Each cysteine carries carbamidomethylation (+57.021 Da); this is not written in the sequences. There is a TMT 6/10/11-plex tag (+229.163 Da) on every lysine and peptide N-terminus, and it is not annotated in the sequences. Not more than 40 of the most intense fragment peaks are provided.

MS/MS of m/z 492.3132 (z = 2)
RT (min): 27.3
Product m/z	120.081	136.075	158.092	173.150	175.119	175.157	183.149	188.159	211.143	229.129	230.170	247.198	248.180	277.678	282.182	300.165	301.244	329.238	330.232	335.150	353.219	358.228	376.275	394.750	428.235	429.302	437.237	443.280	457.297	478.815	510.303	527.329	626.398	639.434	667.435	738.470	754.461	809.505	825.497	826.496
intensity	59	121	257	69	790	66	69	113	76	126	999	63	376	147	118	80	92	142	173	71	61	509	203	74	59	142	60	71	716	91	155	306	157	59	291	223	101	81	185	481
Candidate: QVPLAAR
Probability: 0.99
Mods: only the fixed ones | Monoisotopic mass: 982.6127 Da | Error: -0.8 ppm | Bonds covered: 5 of 6 | Residues the ladder does not order: P3-L4
Interpreted peaks:
175.119,y(1)
527.329,y(5)
626.398,y(6)
358.228,b(1)
457.297,b(2)
667.435,b(4)
738.470,b(5)
809.505,b(6)
158.092,y(1)-NH3
229.129,y(2)-NH3
300.165,y(3)-NH3
510.303,y(5)-NH3
330.232,a(1)
429.302,a(2)
639.434,a(4)
183.149,int PL-CO
211.143,int PL
282.182,int PLA
353.219,int PLAA
230.170,tag ion

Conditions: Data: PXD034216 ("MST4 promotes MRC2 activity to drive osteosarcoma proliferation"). Organism: Homo sapiens. Experimental condition: strain: SaOS-2; material: osteosarcoma cells; tmt mix: MST4 overexpression and empty vector control, three replicates each. Proteins were cut into peptides with trypsin. The instrument was Orbitrap Fusion, and the fragmentation method was HCD.